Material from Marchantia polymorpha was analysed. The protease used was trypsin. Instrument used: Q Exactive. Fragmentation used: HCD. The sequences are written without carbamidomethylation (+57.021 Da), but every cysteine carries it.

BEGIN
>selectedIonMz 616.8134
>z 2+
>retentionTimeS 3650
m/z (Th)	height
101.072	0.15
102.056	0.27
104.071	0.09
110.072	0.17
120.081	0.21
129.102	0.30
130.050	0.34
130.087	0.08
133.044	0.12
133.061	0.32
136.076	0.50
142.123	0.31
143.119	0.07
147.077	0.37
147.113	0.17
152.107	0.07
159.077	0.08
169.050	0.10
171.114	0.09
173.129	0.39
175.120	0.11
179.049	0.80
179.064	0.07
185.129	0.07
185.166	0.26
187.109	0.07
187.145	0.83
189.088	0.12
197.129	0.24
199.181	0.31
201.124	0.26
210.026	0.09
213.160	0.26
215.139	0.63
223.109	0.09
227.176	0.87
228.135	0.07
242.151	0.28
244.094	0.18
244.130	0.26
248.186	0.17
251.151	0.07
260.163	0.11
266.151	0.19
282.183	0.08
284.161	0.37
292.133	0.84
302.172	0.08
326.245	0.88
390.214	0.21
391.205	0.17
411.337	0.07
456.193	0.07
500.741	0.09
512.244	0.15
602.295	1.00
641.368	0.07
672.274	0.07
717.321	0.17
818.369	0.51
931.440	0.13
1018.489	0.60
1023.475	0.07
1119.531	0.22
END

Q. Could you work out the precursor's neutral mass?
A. 1231.612 Da, from (m/z − 1.00728) × 2.

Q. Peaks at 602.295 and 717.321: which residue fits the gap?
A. The spacing of 115.026 matches aspartate (D), whose residue mass is 115.027.

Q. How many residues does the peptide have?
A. It contains 11 residues.

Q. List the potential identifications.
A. ITSITDPDGWK - very strong

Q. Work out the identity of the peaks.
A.
602.295,y(5)
187.145,a(2)
215.139,b(2)
1018.489,y(9)
818.369,y(7)
284.161,b(3)-H2O
129.102,y(1)-H2O
197.129,b(2)-H2O
1119.531,y(10)
390.214,y(3)
717.321,y(6)
147.113,y(1)
500.741,y(9)-H2O++
130.087,y(1)-NH3
302.172,b(3)